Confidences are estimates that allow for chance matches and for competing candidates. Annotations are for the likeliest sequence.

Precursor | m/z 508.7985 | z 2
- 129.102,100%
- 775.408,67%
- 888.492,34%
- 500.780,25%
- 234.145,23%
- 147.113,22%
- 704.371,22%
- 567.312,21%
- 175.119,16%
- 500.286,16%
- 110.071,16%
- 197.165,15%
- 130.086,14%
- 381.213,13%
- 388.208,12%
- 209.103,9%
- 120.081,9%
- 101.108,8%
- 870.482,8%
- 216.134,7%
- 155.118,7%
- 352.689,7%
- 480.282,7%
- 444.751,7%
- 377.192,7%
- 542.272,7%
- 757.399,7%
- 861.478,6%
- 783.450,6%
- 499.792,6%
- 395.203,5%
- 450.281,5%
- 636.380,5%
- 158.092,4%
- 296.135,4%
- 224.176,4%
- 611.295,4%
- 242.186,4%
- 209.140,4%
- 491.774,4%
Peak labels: y1 147.113; y2 234.145; y3 381.213; y4 480.282; y5 567.312; y6 704.371; y6++ 352.689; y7 775.408; y7++ 388.208; y8 888.492; y8++ 444.751; b2 242.186; b4 450.281; b6 636.380; b7 783.450; b8 870.482; y1-H2O 129.102; y1-NH3 130.086; y2-H2O 216.134; y7-H2O 757.399; b2-H2O 224.176; a1 101.108; parent-H2O++ 499.792; parent-NH3++ 500.286; AH internal 209.103; AHS internal 296.135; AHSV internal 395.203; H immonium 110.071; F immonium 120.081
Candidate: KIAHSVFSK [confident, 99%]
Modified residues: none
Bond coverage: 8 of 8
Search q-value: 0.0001
Protein: Long-chain fatty acid transport protein 1 (SLC27A1, Q6PCB7)
Observed mass: 1015.582 Da

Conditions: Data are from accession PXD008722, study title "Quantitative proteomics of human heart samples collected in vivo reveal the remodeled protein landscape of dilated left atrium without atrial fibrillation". Material from Homo sapiens was analysed. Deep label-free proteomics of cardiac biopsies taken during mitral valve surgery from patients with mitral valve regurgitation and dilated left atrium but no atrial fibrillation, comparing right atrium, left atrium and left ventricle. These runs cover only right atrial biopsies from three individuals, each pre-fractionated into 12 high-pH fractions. Conditions of this sample: material: right atrium biopsy; clinical group: mitral valve regurgitation; fraction: 10. Protease for the digest: trypsin. How were the spectra acquired? On Q Exactive, using HCD.